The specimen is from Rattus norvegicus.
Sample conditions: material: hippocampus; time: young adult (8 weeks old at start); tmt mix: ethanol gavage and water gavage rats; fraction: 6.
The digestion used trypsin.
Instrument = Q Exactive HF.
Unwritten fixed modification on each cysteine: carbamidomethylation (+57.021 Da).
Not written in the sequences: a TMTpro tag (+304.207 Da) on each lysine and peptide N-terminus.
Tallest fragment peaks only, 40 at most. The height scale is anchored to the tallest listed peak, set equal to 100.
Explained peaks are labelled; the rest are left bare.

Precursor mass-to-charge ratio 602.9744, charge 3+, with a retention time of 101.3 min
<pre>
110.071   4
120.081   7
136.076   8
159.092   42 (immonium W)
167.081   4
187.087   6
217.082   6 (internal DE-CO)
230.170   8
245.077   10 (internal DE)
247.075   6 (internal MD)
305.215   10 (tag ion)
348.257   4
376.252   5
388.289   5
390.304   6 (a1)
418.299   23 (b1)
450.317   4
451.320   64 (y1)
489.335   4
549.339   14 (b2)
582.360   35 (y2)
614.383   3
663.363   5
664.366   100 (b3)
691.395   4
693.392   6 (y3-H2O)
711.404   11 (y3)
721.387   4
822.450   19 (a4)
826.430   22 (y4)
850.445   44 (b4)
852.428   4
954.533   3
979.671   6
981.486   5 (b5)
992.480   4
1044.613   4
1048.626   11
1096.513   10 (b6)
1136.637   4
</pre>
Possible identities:
1. IMDWMDEMK (99%)
Modifications: only the fixed ones
Elemental formula: C67[13C]14H129N13[15N]4O22S3
Calculated mass: 1805.9011 Da
Precursor mass error: +0.1 ppm
Cleavages seen: 8 of 8
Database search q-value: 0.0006
Source protein: Spectrin beta chain (Sptbn1, A6JQC5)
Residues: 540-548
Residues whose order the peaks leave open: none